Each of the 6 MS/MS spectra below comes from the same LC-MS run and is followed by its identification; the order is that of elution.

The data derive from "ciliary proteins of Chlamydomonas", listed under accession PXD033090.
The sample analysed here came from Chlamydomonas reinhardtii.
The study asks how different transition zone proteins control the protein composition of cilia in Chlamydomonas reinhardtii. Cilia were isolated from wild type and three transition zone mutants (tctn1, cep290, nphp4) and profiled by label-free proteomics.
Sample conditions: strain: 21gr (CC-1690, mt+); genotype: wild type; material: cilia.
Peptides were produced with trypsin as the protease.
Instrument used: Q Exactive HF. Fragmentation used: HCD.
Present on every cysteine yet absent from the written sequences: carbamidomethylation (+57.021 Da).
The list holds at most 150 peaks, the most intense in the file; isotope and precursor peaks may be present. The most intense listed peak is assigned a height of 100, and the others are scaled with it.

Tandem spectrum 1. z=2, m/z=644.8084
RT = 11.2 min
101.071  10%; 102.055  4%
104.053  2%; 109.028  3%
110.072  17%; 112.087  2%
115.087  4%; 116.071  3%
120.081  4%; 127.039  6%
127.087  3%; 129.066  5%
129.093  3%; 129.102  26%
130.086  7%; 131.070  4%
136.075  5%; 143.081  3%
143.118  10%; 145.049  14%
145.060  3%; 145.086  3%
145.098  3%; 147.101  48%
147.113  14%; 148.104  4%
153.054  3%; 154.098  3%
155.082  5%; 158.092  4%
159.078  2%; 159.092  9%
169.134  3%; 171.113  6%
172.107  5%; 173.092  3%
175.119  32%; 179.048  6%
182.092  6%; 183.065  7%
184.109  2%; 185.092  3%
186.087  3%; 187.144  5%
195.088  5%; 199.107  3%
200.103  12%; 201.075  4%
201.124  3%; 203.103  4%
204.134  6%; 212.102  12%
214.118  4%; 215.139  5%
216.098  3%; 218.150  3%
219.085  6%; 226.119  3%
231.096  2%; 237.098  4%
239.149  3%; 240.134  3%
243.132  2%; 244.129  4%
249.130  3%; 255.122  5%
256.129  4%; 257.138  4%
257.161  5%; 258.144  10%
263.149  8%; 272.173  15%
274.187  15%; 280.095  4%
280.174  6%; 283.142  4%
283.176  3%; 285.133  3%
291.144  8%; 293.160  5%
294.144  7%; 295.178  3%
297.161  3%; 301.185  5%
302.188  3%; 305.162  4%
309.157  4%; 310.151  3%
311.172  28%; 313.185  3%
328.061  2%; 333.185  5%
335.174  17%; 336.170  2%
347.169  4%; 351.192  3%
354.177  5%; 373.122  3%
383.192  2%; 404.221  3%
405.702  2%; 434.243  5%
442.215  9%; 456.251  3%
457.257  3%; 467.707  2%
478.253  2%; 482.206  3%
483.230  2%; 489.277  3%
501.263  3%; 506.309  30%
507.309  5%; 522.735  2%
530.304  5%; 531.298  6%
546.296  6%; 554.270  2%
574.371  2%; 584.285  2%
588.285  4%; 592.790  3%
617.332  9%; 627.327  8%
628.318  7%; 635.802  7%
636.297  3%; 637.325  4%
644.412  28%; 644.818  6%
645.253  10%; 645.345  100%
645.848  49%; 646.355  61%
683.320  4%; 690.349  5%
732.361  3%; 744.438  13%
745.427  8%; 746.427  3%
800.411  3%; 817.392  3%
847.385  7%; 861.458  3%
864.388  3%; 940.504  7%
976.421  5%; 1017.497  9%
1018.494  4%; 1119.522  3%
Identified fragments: 175.119 [y1 +R], 404.221 [y3 +TQ], 546.296 [y5 +AA], 617.332 [y6 +A], 732.361 [y7 +D], 847.385 [y8 +D], 976.421 [y9 +E], 200.103 [b2 +QA], 313.185 [b3 +L], 158.092 [y1-NH3], 182.092 [b2-H2O], 295.178 [b3-H2O], 101.071 [a1], 172.107 [a2], 635.802 [precursor-H2O^2], 102.055 [Imm-E], 112.087 [Imm-R-NH3]
Possible sequences:
  QALEDDAAATQR - confident
Molecular formula: C51H85N17O22 | Precursor mass error: -2.5 ppm

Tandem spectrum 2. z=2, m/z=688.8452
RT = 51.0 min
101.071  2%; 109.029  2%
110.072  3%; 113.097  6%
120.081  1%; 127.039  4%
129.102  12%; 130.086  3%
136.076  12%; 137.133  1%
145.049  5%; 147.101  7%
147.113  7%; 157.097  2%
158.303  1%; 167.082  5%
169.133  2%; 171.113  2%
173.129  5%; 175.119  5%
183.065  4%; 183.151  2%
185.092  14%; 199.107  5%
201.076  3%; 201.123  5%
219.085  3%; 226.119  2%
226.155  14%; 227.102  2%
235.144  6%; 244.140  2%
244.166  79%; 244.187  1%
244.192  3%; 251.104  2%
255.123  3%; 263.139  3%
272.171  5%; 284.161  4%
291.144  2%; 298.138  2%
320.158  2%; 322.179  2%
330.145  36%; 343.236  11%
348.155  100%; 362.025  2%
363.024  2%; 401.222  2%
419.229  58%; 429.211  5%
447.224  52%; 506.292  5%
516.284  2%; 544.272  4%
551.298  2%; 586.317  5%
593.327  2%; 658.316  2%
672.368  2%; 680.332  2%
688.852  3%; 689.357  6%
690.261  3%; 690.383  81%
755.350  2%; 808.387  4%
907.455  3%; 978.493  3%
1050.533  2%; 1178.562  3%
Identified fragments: 175.119 [y1 +R], 551.298 [y4 +FQT], 680.332 [y5 +E], 808.387 [y6 +Q], 907.455 [y7 +V], 978.493 [y8 +A], 1178.562 [y10 +EA], 199.107 [b2 +TP], 171.113 [a2], 101.071 [Imm-Q], 120.081 [Imm-F]
Possible sequences:
  TPEAAVQEFQTR - probable
Molecular formula: C59H93N17O21 | Precursor mass error: +1.9 ppm

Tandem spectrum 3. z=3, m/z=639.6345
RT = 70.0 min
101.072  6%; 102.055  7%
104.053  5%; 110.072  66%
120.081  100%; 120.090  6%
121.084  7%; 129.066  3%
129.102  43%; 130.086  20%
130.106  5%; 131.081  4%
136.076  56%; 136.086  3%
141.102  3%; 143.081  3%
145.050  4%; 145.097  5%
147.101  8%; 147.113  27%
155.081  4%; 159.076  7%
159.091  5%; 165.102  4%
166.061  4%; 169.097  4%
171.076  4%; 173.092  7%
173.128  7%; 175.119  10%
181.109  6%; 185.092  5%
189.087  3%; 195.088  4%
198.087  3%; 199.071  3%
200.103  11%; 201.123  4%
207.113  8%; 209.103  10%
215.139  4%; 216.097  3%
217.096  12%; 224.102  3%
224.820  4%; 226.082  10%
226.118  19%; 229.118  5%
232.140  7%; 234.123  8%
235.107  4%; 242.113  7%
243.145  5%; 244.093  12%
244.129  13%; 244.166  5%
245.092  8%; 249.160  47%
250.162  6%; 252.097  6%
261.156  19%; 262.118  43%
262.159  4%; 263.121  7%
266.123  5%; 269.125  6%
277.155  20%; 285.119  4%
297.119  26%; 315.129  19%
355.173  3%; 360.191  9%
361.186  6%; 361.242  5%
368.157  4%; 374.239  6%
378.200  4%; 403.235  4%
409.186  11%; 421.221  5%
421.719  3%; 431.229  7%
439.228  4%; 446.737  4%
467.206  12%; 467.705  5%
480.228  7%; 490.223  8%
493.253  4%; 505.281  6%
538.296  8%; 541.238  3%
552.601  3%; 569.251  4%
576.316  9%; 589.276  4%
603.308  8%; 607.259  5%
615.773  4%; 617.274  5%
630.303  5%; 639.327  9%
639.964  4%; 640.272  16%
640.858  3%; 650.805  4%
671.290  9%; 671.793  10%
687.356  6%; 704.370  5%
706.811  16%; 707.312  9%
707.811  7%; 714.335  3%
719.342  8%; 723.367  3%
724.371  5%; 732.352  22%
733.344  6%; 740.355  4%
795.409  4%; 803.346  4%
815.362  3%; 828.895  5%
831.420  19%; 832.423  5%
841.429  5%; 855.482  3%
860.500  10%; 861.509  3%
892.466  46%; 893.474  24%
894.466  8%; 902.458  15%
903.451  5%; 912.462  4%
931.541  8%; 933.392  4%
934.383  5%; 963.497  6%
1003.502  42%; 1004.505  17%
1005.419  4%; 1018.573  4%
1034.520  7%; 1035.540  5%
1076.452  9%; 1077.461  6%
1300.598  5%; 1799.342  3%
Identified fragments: 147.113 [y1 +K], 261.156 [y2 +N], 131.081 [y2^2], 374.239 [y3 +L], 505.281 [y4 +M], 576.316 [y5 +A], 704.370 [y6 +Q], 841.429 [y7 +H], 421.221 [y7^2], 912.462 [y8 +A], 1300.598 [y12], 650.805 [y12^2], 719.342 [y13^2 +H], 262.118 [b2 +FN], 409.186 [b3 +F], 480.228 [b4 +A], 617.274 [b5 +H], 803.346 [b7 +GE], 934.383 [b8 +M], 1005.419 [b9 +A], 1076.452 [b10 +A], 607.259 [b11^2 +H], 671.290 [b12^2 +Q], 706.811 [b13^2 +A], 129.102 [y1-H2O], 130.086 [y1-NH3], 243.145 [y2-H2O], 244.129 [y2-NH3], 687.356 [y6-NH3], 245.092 [b2-NH3], 234.123 [a2], 266.123 [int. AHG], 101.072 [Imm-Q], 102.055 [Imm-E], 104.053 [Imm-M], 110.072 [Imm-H], 120.081 [Imm-F], 121.084 [Imm-F 13C], 130.106 [y1-H2O 13C], 262.159 [y2 13C], 263.121 [b2 13C], 421.719 [y7^2 13C], 671.793 [b12^2 13C], 707.312 [b13^2 13C], 707.811 [b13^2 13C2], 1077.461 [b10 13C]
Possible sequences:
  FNFAHGEMAAHQAMLNK - confident
Molecular formula: C84H125N25O23S2 | Precursor mass error: -0.3 ppm

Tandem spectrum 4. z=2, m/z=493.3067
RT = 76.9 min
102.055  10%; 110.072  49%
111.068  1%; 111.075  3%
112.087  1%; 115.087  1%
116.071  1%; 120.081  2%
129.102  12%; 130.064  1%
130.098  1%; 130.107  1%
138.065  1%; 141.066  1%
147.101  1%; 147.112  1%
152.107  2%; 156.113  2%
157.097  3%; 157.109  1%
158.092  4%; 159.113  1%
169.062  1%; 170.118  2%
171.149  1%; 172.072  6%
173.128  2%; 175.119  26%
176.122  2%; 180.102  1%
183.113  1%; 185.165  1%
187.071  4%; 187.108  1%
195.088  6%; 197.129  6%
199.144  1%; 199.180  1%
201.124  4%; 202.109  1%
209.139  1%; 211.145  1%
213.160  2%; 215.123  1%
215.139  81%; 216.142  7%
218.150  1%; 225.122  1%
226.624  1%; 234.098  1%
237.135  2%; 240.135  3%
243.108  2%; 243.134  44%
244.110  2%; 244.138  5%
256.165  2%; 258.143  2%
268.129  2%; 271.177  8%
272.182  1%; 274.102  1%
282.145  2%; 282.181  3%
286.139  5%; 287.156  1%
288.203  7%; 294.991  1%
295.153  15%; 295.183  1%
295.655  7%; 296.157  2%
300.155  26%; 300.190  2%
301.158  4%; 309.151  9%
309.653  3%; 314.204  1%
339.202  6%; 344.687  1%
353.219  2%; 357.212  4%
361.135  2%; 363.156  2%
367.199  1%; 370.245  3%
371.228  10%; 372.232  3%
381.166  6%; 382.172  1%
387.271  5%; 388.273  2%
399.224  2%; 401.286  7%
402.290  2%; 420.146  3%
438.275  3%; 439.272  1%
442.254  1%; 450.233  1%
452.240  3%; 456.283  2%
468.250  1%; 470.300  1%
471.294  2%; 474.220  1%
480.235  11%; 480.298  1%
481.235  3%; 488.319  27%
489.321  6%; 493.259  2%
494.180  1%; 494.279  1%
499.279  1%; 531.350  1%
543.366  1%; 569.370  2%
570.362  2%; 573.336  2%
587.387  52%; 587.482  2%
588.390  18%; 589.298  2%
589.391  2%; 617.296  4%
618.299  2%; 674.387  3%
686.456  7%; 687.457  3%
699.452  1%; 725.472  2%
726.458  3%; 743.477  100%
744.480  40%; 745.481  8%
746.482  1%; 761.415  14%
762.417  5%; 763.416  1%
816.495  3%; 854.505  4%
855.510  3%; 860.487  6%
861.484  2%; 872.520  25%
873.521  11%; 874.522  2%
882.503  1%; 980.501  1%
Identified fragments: 175.119 [y1 +R], 288.203 [y2 +L], 387.271 [y3 +V], 488.319 [y4 +T], 587.387 [y5 +V], 686.456 [y6 +V], 743.477 [y7 +G], 872.520 [y8 +E], 243.134 [b2 +LE], 300.155 [b3 +G], 399.224 [b4 +V], 157.109 [y1-H2O], 158.092 [y1-NH3], 271.177 [y2-NH3], 370.245 [y3-NH3], 471.294 [y4-NH3], 570.362 [y5-NH3], 725.472 [y7-H2O], 726.458 [y7-NH3], 854.505 [y8-H2O], 225.122 [b2-H2O], 282.145 [b3-H2O], 215.139 [a2], 371.228 [a4], 129.102 [int. GV-CO], 157.097 [int. GV], 169.062 [int. EG-H2O], 171.149 [int. VV-CO], 173.128 [int. VT-CO], 183.113 [int. VT-H2O], 185.165 [int. VL-CO], 187.071 [int. EG], 199.144 [int. VV], 201.124 [int. VT], 213.160 [int. VL], 256.165 [int. GVV], 268.129 [int. EGV-H2O], 282.181 [int. VVT-H2O], 286.139 [int. EGV], 300.190 [int. VVT], 357.212 [int. GVVT], 102.055 [Imm-E], 112.087 [Imm-R-NH3], 130.107 [int. GV-CO 13C], 176.122 [y1 13C], 216.142 [a2 13C], 244.138 [b2 13C], 272.182 [y2-NH3 13C], 301.158 [b3 13C], 372.232 [a4 13C], 388.273 [y3 13C], 489.321 [y4 13C], 588.390 [y5 13C], 589.391 [y5 13C2], 687.457 [y6 13C], 744.480 [y7 13C], 745.481 [y7 13C2], 746.482 [y7 13C3], 855.510 [y8-H2O 13C], 873.521 [y8 13C], 874.522 [y8 13C2]
Possible sequences:
  LEGVVTVLR - confident
Molecular formula: C44H80N12O13 | Precursor mass error: +2.1 ppm
Probable second peptide in the scan: HGWVHVSTGDLLR [z=3] - 195.088 [b2], 381.166 [b3], 401.286 [y3], 480.235 [b4], 573.336 [y5], 617.296 [b5], 674.387 [y6], 761.415 [y7], 860.487 [y8]

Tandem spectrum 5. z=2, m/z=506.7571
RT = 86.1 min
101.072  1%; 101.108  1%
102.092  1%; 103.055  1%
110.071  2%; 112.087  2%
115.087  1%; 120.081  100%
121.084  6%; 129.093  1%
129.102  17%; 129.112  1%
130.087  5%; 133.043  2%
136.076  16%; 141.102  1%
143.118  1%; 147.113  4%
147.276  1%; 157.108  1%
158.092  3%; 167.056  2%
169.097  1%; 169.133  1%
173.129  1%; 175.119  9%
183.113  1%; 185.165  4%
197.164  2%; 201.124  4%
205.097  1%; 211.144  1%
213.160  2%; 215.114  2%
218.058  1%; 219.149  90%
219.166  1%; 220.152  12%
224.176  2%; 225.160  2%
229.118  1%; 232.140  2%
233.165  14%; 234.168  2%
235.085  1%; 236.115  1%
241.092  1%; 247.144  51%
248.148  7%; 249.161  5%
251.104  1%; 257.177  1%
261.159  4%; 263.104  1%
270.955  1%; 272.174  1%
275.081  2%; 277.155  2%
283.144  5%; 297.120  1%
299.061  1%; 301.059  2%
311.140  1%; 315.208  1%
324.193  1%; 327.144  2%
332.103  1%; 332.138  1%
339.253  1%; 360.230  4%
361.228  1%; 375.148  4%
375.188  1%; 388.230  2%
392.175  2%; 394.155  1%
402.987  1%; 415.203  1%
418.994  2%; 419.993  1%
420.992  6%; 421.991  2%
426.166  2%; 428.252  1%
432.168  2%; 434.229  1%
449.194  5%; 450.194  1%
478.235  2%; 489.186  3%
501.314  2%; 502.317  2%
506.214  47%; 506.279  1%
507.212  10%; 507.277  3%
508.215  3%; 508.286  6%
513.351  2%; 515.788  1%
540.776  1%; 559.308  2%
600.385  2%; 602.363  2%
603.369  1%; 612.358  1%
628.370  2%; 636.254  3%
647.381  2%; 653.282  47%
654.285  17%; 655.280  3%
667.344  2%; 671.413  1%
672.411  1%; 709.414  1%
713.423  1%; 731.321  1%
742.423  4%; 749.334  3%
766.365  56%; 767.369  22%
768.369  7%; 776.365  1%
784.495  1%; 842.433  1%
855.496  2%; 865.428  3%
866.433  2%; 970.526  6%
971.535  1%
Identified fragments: 175.119 [y1 +R], 232.140 [y2 +G], 392.175 [y3 +C], 449.194 [y4 +G], 653.282 [y6 +FG], 327.144 [y6^2], 766.365 [y7 +L], 865.428 [y8 +V], 247.144 [b2 +FV], 360.230 [b3 +L], 157.108 [y1-H2O], 158.092 [y1-NH3], 215.114 [y2-NH3], 375.148 [y3-NH3], 432.168 [y4-NH3], 489.186 [y5-NH3], 636.254 [y6-NH3], 749.334 [y7-NH3], 219.149 [a2], 185.165 [int. VL-CO], 205.097 [int. FG], 213.160 [int. VL], 218.058 [int. GC], 233.165 [int. LF-CO], 261.159 [int. LF], 275.081 [int. GGC], 332.103 [int. GGCG], 112.087 [Imm-R-NH3], 120.081 [Imm-F], 129.112 [Imm-R], 133.043 [Imm-C(cam)], 121.084 [Imm-F 13C], 220.152 [a2 13C], 234.168 [int. LF-CO 13C], 248.148 [b2 13C], 450.194 [y4 13C], 654.285 [y6 13C], 767.369 [y7 13C], 768.369 [y7 13C2], 866.433 [y8 13C]
Possible sequences:
  FVLFGGCGR - confident
Molecular formula: C46H69N13O11S | Precursor mass error: +3.6 ppm

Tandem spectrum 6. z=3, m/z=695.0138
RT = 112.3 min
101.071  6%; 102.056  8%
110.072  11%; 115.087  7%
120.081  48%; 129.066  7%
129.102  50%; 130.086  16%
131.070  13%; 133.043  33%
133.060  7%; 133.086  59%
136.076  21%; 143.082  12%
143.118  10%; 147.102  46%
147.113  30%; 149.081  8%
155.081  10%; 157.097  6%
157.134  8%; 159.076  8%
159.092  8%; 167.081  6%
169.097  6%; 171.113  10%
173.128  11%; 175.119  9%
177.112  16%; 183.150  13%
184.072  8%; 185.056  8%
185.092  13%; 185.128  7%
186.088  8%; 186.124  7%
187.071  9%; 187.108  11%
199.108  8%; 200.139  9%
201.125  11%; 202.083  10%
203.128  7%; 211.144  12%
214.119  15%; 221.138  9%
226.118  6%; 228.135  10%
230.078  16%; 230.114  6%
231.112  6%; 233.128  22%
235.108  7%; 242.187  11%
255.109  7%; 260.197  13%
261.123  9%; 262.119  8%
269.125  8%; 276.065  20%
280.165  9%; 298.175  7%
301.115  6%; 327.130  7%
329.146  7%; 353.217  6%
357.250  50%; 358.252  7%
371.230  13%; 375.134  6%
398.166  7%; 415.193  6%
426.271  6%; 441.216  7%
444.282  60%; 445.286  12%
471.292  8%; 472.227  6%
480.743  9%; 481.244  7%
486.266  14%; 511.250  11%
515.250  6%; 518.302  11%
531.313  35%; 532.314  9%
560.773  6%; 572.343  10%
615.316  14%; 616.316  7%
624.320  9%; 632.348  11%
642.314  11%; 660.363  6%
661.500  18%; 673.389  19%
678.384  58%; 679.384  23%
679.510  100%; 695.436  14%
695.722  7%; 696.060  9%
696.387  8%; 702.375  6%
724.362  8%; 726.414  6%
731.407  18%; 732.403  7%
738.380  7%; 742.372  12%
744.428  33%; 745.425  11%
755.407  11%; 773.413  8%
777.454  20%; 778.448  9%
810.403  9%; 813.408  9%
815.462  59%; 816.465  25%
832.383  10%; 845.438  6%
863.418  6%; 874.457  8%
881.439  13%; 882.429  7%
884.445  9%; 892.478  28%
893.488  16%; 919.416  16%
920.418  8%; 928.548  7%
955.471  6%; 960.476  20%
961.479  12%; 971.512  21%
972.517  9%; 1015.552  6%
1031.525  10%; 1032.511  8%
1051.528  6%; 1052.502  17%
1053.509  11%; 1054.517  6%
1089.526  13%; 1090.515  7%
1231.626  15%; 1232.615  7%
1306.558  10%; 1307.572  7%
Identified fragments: 147.113 [y1 +K], 260.197 [y2 +L], 444.282 [y4 +PS], 531.313 [y5 +S], 678.384 [y6 +F], 777.454 [y7 +V], 892.478 [y8 +D], 1052.502 [y9 +C], 242.187 [b2 +KI], 371.230 [b3 +E], 518.302 [b4 +F], 632.348 [b5 +N], 731.407 [b6 +V], 845.438 [b7 +N], 960.476 [b8 +D], 480.743 [b8^2], 1031.525 [b9 +A], 1306.558 [b11 +CD], 129.102 [y1-H2O], 130.086 [y1-NH3], 426.271 [y4-H2O], 660.363 [y6-H2O], 874.457 [y8-H2O], 353.217 [b3-H2O], 177.112 [b3-H2O^2], 615.316 [b5-NH3], 472.227 [b8-NH3^2], 280.165 [int. PSL-H2O], 298.175 [int. PSL], 301.115 [int. NDA], 329.146 [int. VND], 375.134 [int. CDV], 102.056 [Imm-E], 120.081 [Imm-F], 133.043 [Imm-C(cam)], 445.286 [y4 13C], 481.244 [b8^2 13C], 532.314 [y5 13C], 616.316 [b5-NH3 13C], 679.384 [y6 13C], 893.488 [y8 13C], 961.479 [b8 13C], 1053.509 [y9 13C], 1054.517 [y9 13C2], 1307.572 [b11 13C]
Possible sequences:
  KIEFNVNDACDVFSPSLK - confident
Molecular formula: C92H143N23O30S | Precursor mass error: +5.0 ppm